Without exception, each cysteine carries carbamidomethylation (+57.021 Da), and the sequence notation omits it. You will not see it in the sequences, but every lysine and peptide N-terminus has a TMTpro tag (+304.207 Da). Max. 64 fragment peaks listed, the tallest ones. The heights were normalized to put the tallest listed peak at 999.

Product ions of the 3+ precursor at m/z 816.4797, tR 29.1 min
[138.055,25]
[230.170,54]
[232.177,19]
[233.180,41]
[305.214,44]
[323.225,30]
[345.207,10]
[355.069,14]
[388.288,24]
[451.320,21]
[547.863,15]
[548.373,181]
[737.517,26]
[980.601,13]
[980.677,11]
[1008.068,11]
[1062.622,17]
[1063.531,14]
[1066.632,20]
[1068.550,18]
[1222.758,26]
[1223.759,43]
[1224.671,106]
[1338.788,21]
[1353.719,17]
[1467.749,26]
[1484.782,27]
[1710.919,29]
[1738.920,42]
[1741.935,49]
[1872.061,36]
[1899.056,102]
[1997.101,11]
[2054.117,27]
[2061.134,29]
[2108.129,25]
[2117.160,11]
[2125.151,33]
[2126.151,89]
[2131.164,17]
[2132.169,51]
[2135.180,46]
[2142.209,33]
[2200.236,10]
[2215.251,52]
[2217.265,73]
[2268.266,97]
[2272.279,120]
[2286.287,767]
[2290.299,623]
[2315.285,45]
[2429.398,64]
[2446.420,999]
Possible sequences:
- KNEEDENKPK - 0.90
Mods: only the fixed ones | Chemical formula: C82[13C]28H183N19[15N]8O33 | Theoretical neutral mass: 2446.4174 Da | Error: -0.0 ppm | Backbone bonds with an ion: 8 of 9 | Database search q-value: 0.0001 | Taxon: Rattus norvegicus | Observed mass: 2446.417 Da | Order not shown by the fragments: N2-E3
Peak annotations: cleaved tag = 305.214, y(1) = 451.320, y(4)(2+) = 547.863, y(2) = 548.373, b(1) = 737.517, b(3) = 980.601, y(3) = 980.677, y(5) = 1223.759, b(5) = 1224.671, y(6) = 1338.788, b(6) = 1353.719, b(7) = 1467.749, y(9) = 1710.919, b(9) = 1997.101

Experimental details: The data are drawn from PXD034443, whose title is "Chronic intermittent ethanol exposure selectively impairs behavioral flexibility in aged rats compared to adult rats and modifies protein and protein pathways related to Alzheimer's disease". Sample origin: Rattus norvegicus. Young adult (8 weeks) and aged (70 weeks) rats received ethanol or water by gavage every other day ten times, then were tested for spatial memory and behavioral flexibility. Hippocampal proteomes and phosphoproteomes were compared between ethanol- and water-treated rats within each age group using TMTpro multiplexing, with one plex per age group fractionated into many runs. Sample details: material: hippocampus; time: aged (70 weeks old at start); tmt mix: ethanol gavage and water gavage rats; fraction: 3. Peptides were produced with trypsin as the protease. MS instrument: Q Exactive HF.